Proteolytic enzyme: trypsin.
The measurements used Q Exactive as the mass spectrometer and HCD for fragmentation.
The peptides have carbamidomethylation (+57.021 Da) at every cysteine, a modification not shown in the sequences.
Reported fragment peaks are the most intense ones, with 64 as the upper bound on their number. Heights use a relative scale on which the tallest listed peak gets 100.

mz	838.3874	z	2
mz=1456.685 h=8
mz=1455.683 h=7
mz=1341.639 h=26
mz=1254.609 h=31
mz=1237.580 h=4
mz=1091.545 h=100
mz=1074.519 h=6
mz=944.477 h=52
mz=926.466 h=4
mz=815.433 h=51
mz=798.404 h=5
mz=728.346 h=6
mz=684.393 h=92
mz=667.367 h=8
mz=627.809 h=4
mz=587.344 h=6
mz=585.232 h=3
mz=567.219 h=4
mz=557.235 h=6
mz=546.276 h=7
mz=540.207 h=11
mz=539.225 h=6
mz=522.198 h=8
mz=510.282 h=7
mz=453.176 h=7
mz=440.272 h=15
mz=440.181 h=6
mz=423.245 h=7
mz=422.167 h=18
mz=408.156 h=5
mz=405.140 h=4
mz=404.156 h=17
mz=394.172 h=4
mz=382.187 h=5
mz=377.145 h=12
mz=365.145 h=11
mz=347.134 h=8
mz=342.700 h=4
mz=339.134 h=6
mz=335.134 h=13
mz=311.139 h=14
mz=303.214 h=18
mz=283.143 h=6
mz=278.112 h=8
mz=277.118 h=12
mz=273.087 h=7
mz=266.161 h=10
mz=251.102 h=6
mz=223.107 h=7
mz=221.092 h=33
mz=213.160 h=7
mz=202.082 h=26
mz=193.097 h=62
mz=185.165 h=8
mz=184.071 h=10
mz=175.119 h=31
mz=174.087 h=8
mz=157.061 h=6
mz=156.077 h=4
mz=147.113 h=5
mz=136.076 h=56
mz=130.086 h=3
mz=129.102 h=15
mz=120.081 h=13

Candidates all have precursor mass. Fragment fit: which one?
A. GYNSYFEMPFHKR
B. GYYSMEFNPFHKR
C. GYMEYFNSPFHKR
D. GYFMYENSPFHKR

A, which is GYNSYFEMPFHKR.

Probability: 99%
Interpreted peaks:
* 120.08 = immonium F
* 136.08 = immonium Y
* 174.09 = internal NS-CO
* 175.12 = y1
* 184.07 = internal NS-H2O
* 193.10 = a2
* 202.08 = internal NS
* 221.09 = b2
* 223.11 = internal SY-CO
* 251.10 = internal SY
* 266.16 = internal HK
* 277.12 = internal FE
* 278.11 = internal YN
* 283.14 = internal YF-CO
* 303.21 = y2
* 311.14 = internal YF
* 335.13 = b3
* 347.13 = internal YNS-H2O
* 365.15 = internal YNS
* 382.19 = internal PFH
* 394.17 = a4
* 404.16 = b4-H2O
* 405.14 = b4-NH3
* 408.16 = internal FEM
* 422.17 = b4
* 423.25 = y3-NH3
* 440.18 = internal YFE
* 440.27 = y3
* 510.28 = internal PFHK
* 546.28 = y8^2+
* 557.24 = a5
* 567.22 = b5-H2O
* 585.23 = b5
* 587.34 = y4
* 627.81 = y9^2+
* 667.37 = y5-NH3
* 684.39 = y5
* 728.35 = y11^2+
* 798.40 = y6-NH3
* 815.43 = y6
* 926.47 = y7-H2O
* 944.48 = y7
* 1074.52 = y8-NH3
* 1091.55 = y8
* 1237.58 = y9-NH3
* 1254.61 = y9
* 1341.64 = y10
* 1455.68 = y11
* 1456.69 = y11 iso1